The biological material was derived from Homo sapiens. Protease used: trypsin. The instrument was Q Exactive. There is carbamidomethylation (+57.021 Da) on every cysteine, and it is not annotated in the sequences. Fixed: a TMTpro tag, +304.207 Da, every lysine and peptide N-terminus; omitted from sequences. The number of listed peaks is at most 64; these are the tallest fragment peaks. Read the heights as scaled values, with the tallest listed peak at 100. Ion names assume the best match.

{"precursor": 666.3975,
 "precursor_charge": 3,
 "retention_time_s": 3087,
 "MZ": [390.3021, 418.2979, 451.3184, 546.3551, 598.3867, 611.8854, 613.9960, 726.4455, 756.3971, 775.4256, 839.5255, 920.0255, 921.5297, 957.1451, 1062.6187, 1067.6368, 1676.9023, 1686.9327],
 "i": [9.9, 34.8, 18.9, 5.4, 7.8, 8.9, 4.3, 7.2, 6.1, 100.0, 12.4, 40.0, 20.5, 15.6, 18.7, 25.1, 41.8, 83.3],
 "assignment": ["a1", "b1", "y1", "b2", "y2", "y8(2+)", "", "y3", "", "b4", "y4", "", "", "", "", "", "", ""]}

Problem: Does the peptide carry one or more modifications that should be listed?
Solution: No.

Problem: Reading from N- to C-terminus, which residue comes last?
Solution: Lysine, written K.

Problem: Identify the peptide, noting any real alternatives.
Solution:
* IQNDAGVRIQFK, probability 99%